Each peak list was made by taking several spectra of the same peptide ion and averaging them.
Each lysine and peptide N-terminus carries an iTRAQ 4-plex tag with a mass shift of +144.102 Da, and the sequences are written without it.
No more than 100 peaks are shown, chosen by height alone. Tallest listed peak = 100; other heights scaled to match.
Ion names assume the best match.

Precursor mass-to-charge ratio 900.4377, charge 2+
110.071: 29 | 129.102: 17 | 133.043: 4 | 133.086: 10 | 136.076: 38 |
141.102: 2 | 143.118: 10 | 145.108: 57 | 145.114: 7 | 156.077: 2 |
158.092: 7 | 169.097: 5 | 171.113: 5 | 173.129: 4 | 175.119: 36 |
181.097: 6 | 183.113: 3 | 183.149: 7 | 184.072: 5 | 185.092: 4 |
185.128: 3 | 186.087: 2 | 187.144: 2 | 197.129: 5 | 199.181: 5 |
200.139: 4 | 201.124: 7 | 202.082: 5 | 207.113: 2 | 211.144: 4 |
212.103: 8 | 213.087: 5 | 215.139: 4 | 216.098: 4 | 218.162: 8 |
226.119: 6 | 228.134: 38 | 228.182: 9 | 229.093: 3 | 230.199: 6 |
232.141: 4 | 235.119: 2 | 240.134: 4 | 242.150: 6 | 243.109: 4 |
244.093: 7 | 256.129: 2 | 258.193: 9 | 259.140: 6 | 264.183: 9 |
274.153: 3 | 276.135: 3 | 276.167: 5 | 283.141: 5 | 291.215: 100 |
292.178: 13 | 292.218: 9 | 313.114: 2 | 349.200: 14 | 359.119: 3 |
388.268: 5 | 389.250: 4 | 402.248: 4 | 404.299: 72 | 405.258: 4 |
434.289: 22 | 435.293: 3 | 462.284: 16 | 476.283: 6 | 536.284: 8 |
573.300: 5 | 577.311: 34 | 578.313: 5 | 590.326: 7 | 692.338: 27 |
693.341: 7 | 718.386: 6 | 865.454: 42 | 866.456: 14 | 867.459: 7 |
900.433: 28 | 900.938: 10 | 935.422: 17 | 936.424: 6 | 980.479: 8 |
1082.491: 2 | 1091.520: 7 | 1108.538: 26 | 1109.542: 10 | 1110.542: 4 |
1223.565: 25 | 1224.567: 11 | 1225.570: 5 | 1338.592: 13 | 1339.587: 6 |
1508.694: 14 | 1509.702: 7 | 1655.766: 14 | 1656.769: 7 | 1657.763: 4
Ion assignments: whole tag (145.11), y7 (865.45), y1 (175.12), b4 (577.31), precursor++ (900.43), b5 (692.34), y9 (1108.54), y10 (1223.57), a3 (434.29), b7 (935.42), b3 (462.28), y13 (1508.69), b2 (349.20), y7 13C (866.46), b1 (292.18), y11 (1338.59), y10 13C (1224.57), y9 13C (1109.54), precursor++ 13C (900.94), a1 (264.18), y8 (980.48), y13 13C (1509.70), y5 (590.33), b5 13C (693.34), y9-NH3 (1091.52), y1-NH3 (158.09), y7 13C2 (867.46), y4 (476.28), y11 13C (1339.59), y6 (718.39), y2-NH3 (259.14), b7 13C (936.42), y5-NH3 (573.30), y10 13C2 (1225.57), y2 (276.17), b4 13C (578.31), y9 13C2 (1110.54), y3 (389.25), internal DDQ (359.12), a3 13C (435.29), b8 (1082.49)
Shortlist:
1. FGIDDQDFQNSLTR (99%)
Mods: only the fixed ones | Share of listed intensity explained: 49% | Backbone bonds with an ion: 13 of 13 | Residues whose order the peaks leave open: none

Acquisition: Biological source: Plasmodium falciparum. Ions fragmented via HCD.